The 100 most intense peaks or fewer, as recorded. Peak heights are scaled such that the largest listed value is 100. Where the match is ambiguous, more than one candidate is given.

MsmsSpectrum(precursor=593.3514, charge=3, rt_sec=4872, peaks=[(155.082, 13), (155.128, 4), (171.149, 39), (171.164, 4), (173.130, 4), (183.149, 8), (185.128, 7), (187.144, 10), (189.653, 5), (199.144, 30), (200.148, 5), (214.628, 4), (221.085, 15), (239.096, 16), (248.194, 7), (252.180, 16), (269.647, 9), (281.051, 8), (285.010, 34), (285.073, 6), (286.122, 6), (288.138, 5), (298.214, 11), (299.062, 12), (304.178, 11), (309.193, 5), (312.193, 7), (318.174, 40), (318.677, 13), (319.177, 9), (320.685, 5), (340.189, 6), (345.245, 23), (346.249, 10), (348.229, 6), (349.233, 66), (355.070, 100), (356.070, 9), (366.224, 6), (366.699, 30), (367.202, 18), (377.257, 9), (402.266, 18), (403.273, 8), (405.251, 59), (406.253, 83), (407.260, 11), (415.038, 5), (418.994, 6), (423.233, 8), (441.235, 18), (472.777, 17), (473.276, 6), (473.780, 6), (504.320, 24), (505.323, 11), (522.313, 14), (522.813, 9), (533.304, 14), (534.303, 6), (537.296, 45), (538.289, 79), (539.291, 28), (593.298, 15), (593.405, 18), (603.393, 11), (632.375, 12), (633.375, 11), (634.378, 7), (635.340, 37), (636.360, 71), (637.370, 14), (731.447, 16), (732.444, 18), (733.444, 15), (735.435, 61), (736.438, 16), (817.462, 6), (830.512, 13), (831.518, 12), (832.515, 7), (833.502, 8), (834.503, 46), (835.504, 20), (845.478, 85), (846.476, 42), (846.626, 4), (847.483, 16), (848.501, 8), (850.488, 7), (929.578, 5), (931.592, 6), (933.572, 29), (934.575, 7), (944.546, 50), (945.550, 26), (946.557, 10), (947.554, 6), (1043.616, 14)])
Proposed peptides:
1) TPLEPPPIVVVVMGPPK(+8.01): 0.90
2) PTLEPPPIVVVVMGPPK(+8.01): 0.10
The order of two neighbouring residues is in doubt.
PTMs: a heavy SILAC label on K17
Elemental formula: C78[13C]6H140N16[15N]2O21S
Theoretical neutral mass: 1777.0303 Da
Cleavages seen: 13 of 16
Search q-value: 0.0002
Protein match: Ribosome biogenesis protein BMS1 homolog (BMS1, Q14692)
Protein positions: 76-92
Residues whose order the peaks leave open: T1-L3, P7-I8
Identified fragments for the leading candidate:
m/z 155.082: int(GP)
m/z 155.128: y1
m/z 171.149: int(VV-28)
m/z 199.144: int(VV)
m/z 200.148: int(VV) M+1
m/z 252.180: y2
m/z 286.122: int(MGP)
m/z 288.138: int(VMG)
m/z 298.214: int(VVV)
m/z 312.193: b3
m/z 340.189: int(PLE)
m/z 349.233: y3
m/z 405.251: int(PPPI)
m/z 406.253: y4
m/z 407.260: y4 M+1
m/z 441.235: b4
m/z 504.320: int(PPPIV)
m/z 505.323: int(PPPIV) M+1
m/z 537.296: y5
m/z 538.289: b5
m/z 539.291: b5 M+1
m/z 635.340: b6
m/z 636.360: y6
m/z 735.435: y7
m/z 736.438: y7 M+1
m/z 834.503: y8
m/z 835.504: y8 M+1
m/z 845.478: b8
m/z 846.476: b8 M+1
m/z 847.483: b8 M+2
m/z 933.572: y9
m/z 934.575: y9 M+1
m/z 944.546: b9
m/z 945.550: b9 M+1
m/z 946.557: b9 M+2
m/z 947.554: b9 M+3
m/z 1043.616: b10

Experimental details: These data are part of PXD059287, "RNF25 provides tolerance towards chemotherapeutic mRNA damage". This one is from Homo sapiens. The study asks how cells tolerate RNA damage caused by the chemotherapeutic nucleoside analogue azacytidine, and identifies RNF25 as a resistance factor and GCN1/GCN2 as mediators of the integrated stress response. Triple-SILAC-labelled HAP1 cells of different genotypes (control AAVS, RNF25, GCN1 or GCN2 knockout) were treated with cytidine or azacytidine for 4 hours. Labels were pooled, and ubiquitylome (diGly) and phosphoproteome enrichments were analysed. Sample details: strain: HAP1; material: cells; dose: 5 µM; time: 4 hours; extract: diGly (ubiquitin remnant) peptide enrichment. Enzyme used for proteolysis: trypsin. Spectra were acquired by HCD fragmentation; the instrument was Q Exactive Plus.